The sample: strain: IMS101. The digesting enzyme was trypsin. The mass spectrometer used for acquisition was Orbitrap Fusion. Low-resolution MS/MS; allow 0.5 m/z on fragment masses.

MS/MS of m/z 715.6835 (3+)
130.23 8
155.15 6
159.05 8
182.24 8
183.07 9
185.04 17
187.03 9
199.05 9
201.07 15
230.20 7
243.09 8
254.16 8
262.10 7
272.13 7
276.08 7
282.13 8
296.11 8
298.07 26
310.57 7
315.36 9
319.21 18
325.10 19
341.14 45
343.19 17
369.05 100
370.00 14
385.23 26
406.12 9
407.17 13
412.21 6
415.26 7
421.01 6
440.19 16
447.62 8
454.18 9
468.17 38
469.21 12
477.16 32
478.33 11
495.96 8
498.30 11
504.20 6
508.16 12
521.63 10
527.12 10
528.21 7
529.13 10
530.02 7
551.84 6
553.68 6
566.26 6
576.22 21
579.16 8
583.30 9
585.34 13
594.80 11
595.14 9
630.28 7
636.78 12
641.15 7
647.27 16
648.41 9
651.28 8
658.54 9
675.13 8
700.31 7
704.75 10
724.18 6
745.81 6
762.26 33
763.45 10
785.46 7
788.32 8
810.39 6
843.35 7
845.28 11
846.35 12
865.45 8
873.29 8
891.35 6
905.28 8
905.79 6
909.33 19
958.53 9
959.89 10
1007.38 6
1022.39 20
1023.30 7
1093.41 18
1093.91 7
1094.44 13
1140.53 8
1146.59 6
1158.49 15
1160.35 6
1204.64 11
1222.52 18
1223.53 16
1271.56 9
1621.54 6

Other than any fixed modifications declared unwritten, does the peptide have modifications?
Yes, this peptide has cyclisation to pyroglutamate on the N-terminus and oxidation on M14.

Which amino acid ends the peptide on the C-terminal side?
Lysine, i.e. K.

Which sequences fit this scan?
(pyro)-QADAVLSAALEAIM(ox)DAVASGDK 0.99

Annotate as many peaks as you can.
262.10 is y2; 319.21 is y3; 406.12 is y4; 477.16 is y5; 576.22 is y6; 647.27 is y7; 762.26 is y8; 909.33 is y9; 1022.39 is y10; 1093.41 is y11; 1222.52 is y12; 183.07 is b2; 298.07 is b3; 369.05 is b4; 185.04 is b4 2+; 468.17 is b5; 810.39 is b9; 785.46 is b16 2+; 630.28 is y7-NH3; 891.35 is y9-H2O; 651.28 is b7-NH3; 155.15 is a2; 341.14 is a4; 440.19 is a5; 370.00 is b4 isotope; 469.21 is b5 isotope; 478.33 is y5 isotope; 648.41 is y7 isotope; 763.45 is y8 isotope; 1023.30 is y10 isotope; 1223.53 is y12 isotope